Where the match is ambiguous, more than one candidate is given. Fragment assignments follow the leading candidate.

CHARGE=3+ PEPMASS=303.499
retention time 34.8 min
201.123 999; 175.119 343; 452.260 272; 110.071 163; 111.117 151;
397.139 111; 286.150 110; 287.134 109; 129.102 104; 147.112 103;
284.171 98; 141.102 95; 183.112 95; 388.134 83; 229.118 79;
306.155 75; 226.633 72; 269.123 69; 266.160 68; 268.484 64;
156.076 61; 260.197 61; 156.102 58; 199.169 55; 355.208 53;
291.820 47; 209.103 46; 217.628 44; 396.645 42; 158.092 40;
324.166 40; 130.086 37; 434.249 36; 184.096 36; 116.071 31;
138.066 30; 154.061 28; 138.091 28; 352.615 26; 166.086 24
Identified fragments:
* 147.112 = y1
* 284.171 = y2
* 355.208 = y3
* 452.260 = y4
* 226.633 = y4++
* 229.118 = b2
* 129.102 = y1-H2O
* 130.086 = y1-NH3
* 266.160 = y2-H2O
* 434.249 = y4-H2O
* 201.123 = a2
* 209.103 = internal-AH
* 306.155 = internal-PAH
* 110.071 = imm. H
Suggested sequence: DLDLPAHK - 0.99
PTMs: none
Formula: C40H65N11O13
Calculated mass: 907.4763 Da
Explained intensity: 54%
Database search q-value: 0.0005
Neutral mass: 907.475 Da
Residues whose order the peaks leave open: D1-L2, D3-L4

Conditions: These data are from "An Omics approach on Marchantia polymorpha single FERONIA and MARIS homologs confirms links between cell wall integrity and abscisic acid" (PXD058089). The sample originates from Marchantia polymorpha. Recorded for this sample: run type: fraction series; material: thallus with rhizoids; pooled conditions: Tak-1, Tak-2, Mpfer-1, Mpmri-1; extract: strong cation exchange fractionation; fraction: SCX fraction 5. The protease here was trypsin. How were the spectra acquired? On Q Exactive Plus, using HCD.